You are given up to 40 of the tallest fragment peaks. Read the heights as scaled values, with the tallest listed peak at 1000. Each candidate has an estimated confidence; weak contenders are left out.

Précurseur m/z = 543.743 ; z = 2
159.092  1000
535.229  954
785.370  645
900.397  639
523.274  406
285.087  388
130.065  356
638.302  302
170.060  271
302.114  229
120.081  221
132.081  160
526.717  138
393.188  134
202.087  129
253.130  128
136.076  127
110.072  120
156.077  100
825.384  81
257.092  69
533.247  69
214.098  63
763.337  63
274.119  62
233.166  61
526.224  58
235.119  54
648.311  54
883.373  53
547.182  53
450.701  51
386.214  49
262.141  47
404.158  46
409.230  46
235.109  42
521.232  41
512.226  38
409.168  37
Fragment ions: 156.077 (y1), 253.130 (y2), 409.230 (y3), 523.274 (y4), 262.141 (y4²⁺), 638.302 (y5), 785.370 (y6), 393.188 (y6²⁺), 900.397 (y7), 450.701 (y7²⁺), 302.114 (b2), 235.119 (y2-H2O), 883.373 (y7-NH3), 409.168 (b6-NH3²⁺), 274.119 (a2), 535.229 (parent-NH3²⁺), 533.247 (internal-FDNR), 110.072 (immonium H), 120.081 (immonium F), 159.092 (immonium W)
Peptide: WDFDNRPH (confident)
Modified residues: none
Formula: C49H63N15O14
Cleavages seen: 7 of 7
From protein: Coagulation factor XIII B chain (F13B, P05160)
Position in protein: 598-605
Measured neutral mass: 1085.471 Da
Stretches of unproven order: none

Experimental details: Source organism: Homo sapiens. Experimental condition: material: blood plasma. Fragmented by HCD.